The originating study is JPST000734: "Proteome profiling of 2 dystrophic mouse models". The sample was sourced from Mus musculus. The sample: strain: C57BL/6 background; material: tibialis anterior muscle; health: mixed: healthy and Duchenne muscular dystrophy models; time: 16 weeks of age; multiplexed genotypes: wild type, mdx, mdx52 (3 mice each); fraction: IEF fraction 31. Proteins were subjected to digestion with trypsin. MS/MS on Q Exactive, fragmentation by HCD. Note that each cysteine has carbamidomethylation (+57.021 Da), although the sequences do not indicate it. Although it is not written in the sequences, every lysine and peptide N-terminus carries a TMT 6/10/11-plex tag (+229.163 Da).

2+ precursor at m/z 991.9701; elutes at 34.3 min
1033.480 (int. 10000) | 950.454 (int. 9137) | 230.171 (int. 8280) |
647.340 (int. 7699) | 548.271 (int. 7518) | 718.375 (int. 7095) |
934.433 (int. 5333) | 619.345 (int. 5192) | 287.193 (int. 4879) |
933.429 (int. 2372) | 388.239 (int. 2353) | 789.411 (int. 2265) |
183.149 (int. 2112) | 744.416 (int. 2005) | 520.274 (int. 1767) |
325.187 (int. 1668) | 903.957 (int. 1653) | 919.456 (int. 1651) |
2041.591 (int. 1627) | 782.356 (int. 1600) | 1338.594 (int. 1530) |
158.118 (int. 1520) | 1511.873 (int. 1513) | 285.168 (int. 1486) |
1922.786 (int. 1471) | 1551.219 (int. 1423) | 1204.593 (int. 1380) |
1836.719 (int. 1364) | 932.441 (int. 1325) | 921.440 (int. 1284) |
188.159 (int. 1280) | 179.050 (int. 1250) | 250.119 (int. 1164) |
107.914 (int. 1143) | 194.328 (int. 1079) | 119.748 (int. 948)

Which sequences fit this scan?
1) GTCVAAEDQRPINYC (0.99)

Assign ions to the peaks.
179.050 → y1
950.454 → y7
287.193 → b1
388.239 → b2
548.271 → b3
647.340 → b4
718.375 → b5
789.411 → b6
1033.480 → b8
933.429 → y7-17
520.274 → a3
619.345 → a4
285.168 → int. QR
325.187 → int. PIN
230.171 → cleaved tag

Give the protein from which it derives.
Nidogen-1 (Nid1, P10493), residues 746 to 760.

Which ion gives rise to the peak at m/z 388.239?
mz=388.239; ion=b2; description=the first 2 residues (GT), charge 1+